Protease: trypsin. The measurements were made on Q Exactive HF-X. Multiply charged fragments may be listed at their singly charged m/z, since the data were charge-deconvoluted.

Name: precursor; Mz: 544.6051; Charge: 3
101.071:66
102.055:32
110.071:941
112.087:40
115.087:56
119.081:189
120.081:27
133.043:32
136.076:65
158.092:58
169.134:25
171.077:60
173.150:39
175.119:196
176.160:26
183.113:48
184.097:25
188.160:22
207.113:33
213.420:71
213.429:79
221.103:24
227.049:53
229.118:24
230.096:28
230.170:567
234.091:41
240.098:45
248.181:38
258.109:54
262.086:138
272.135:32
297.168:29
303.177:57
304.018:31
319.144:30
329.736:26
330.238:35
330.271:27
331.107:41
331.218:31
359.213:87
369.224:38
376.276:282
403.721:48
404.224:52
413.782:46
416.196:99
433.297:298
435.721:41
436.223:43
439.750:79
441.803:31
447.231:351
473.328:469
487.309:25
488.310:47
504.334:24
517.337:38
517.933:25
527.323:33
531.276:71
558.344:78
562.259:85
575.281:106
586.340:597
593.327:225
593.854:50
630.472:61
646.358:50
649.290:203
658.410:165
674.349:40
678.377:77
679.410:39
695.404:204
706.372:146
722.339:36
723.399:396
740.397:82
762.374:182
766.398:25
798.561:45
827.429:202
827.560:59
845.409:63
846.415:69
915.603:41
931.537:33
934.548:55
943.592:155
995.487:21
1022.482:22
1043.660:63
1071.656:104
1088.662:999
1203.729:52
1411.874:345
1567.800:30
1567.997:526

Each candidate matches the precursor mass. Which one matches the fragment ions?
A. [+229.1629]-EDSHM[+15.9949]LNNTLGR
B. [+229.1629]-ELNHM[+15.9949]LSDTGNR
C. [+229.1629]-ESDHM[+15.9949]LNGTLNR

Result: B, [+229.1629]-ELNHM[+15.9949]LSDTGNR. Matched b and y fragment ions: 3 for A, 9 for B and 3 for C.

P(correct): 99%
Identified fragments:
175.12,y1
447.23,y4
562.26,y5
649.29,y6
762.37,y7
359.21,b1
586.34,b3
723.40,b4
435.72,b5^2
158.09,y1-NH3
272.14,y2-NH3
845.41,y8-CH4SO
706.37,b4-NH3
331.22,a1
558.34,a3
695.40,a4
102.06,Imm-E
110.07,Imm-H
112.09,Imm-R-NH3
230.17,intact tag
436.22,b5^2+i